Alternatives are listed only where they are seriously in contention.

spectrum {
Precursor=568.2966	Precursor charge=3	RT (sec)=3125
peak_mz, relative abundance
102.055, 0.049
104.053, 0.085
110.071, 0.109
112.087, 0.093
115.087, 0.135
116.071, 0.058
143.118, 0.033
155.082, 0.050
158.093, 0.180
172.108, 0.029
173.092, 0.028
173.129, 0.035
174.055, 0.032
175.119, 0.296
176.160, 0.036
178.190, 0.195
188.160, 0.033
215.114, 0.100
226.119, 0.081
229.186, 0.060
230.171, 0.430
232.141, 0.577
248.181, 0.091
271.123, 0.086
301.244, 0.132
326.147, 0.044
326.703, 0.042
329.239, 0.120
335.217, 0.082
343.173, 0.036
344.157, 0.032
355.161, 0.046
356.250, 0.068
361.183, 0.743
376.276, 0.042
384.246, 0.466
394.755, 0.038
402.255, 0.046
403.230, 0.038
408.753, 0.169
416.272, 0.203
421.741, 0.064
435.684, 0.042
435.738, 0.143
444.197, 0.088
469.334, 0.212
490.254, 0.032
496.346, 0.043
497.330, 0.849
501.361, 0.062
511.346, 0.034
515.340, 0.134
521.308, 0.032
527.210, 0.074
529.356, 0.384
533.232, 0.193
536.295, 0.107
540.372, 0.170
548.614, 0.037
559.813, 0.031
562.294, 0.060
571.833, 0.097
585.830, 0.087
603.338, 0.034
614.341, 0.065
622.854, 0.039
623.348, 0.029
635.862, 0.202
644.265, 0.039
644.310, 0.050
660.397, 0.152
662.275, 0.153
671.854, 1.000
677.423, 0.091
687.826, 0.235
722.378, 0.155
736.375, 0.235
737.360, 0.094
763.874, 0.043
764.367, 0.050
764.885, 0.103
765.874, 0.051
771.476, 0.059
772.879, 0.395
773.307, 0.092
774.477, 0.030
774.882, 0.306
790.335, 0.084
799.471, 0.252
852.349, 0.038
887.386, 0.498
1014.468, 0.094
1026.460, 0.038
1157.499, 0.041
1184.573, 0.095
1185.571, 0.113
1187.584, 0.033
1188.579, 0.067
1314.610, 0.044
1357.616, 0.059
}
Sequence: [TMT6plex]-VSLMRPQEGDEGR
Confidence in the match: 99%
Could also be: -
Mods: a TMT 6/10/11-plex tag on the N-terminus
Elemental formula: C67[13C]4H120N21[15N]O24S
Theoretical neutral mass: 1701.8671 Da
Intensity explained: 56%
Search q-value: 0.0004
Protein: Isoform 4 of Anthrax toxin receptor 2 (ANTXR2, P58335-4)
Protein positions: 466-478
Protein's organism: Homo sapiens
Order not fixed by the main ion series: none
Annotation:
* 102.06 = imm. E
* 104.05 = imm. M
* 112.09 = imm. R-17
* 158.09 = y1-17
* 175.12 = y1
* 215.11 = y2-17
* 226.12 = int(PQ)
* 230.17 = intact tag
* 232.14 = y2
* 301.24 = a1
* 329.24 = b1
* 343.17 = y3-18
* 344.16 = y3-17
* 355.16 = int(PQE)
* 361.18 = y3
* 408.75 = b5^2
* 416.27 = b2
* 435.68 = y8-17^2
* 444.20 = y8^2
* 501.36 = a3
* 511.35 = b3-18
* 521.31 = b7^2
* 527.21 = int(PQEGD)
* 529.36 = b3
* 533.23 = y5
* 562.29 = p-18^3
* 585.83 = b8^2
* 614.34 = b9^2
* 644.27 = y6-18
* 644.31 = y11^2
* 660.40 = b4
* 662.28 = y6
* 671.85 = b10^2
* 687.83 = y12^2
* 736.38 = b11^2
* 764.89 = b12^2
* 773.31 = y7-17
* 790.34 = y7
* 799.47 = b5-17
* 887.39 = y8
* 1026.46 = y9-17
* 1157.50 = y10-17
* 1357.62 = y12-17

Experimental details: The sample was prepared from Homo sapiens. The study examines how exposure to conventional glucose-based peritoneal dialysis fluid changes the proteome of peritoneal vascular endothelium. Omental arterioles were micro-dissected from biopsies of children on peritoneal dialysis and of age-matched controls with normal renal function, then compared by TMT multiplexed proteomics; a parallel in vitro endothelial cell model tested dialysis fluid with and without alanyl-glutamine. The digest was prepared with trypsin. Fragmentation was carried out by HCD, with Q Exactive as the instrument.